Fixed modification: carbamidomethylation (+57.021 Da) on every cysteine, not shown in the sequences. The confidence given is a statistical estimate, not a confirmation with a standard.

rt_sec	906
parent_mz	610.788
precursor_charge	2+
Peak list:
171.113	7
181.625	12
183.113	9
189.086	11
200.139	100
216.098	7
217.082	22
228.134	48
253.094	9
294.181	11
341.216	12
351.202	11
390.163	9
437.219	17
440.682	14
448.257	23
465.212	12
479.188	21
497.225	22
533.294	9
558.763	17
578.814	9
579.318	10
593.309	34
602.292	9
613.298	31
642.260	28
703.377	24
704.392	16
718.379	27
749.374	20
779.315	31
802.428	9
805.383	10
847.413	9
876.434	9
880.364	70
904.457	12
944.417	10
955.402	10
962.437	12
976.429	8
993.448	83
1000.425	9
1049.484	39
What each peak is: {"y4": 479.188, "y5": 642.260, "y6": 779.315, "y6^2+": 390.163, "y7": 880.364, "y7^2+": 440.682, "y8": 993.448, "y8^2+": 497.225, "b2": 228.134, "b3": 341.216, "b5": 579.318, "y8-NH3": 976.429, "b8-NH3": 1000.425, "a2": 200.139}
Candidate sequences:
1) NIITHYN[Deamidated]CGK	95%
Calculated mass: 1219.5656 Da
Explained intensity: 50%
Species: Saccharomyces cerevisiae
Order not fixed by the main ion series: N1-I2, N7-K10

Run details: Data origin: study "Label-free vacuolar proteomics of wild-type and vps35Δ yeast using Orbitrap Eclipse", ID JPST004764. The sample was prepared from Saccharomyces cerevisiae. enzyme=trypsin. Fragmentation was carried out by HCD, with Orbitrap Eclipse as the instrument.